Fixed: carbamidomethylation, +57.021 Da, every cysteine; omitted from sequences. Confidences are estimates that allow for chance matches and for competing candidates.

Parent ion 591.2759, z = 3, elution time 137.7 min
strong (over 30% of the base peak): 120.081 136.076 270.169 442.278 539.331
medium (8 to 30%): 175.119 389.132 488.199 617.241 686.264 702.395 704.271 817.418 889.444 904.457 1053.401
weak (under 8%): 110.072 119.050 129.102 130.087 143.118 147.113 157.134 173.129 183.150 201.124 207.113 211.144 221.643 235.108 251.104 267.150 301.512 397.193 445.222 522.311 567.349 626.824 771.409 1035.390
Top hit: AM[Oxidation]CVETFSQYPPLGR
Match probability: 90%
Molecular formula: C77H118N20O24S2; Monoisotopic mass: 1770.8069 Da; Error: -0.6 ppm; Intensity explained: 67%; Cleavages seen: 4 of 14; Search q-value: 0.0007; Neutral mass: 1770.806 Da
Peak assignments: 120.08: immonium F; 136.08: immonium Y; 175.12: y1; 183.15: internal-PL-28; 207.11: internal-FS-28; 211.14: internal-PL; 221.64: y4^2; 235.11: internal-FS; 270.17: y5^2; 442.28: y4; 539.33: y5; 702.40: y6; 1053.40: b9-17

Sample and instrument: The proteins underwent trypsin digestion. The peptide ions were fragmented by HCD; the mass spectrometer was Q Exactive.